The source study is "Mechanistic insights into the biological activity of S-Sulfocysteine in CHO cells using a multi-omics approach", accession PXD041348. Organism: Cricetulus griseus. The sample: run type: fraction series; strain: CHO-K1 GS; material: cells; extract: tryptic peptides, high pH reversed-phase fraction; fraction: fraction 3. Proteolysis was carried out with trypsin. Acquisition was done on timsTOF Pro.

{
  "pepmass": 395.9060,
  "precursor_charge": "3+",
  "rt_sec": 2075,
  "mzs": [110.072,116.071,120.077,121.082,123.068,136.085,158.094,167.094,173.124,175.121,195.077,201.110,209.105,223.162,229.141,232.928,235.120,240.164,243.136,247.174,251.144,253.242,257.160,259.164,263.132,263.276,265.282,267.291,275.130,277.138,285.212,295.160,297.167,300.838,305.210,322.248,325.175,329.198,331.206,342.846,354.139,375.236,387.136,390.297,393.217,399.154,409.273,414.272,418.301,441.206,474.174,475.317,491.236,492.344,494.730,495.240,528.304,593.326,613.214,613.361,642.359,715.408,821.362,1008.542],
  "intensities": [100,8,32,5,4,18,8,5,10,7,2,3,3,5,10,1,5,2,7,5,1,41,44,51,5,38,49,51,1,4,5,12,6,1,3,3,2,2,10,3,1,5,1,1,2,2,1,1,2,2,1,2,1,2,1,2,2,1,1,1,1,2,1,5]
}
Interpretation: (tmtpro)-IGQAHTVR [fair, 75%]
Assigned peaks: 110.072 is immonium H; 257.160 is y_2-NH3; 158.094 is y_1-NH3; 175.121 is y_1; 375.236 is y_3; 418.301 is b_1; 475.317 is b_2; 390.297 is a_1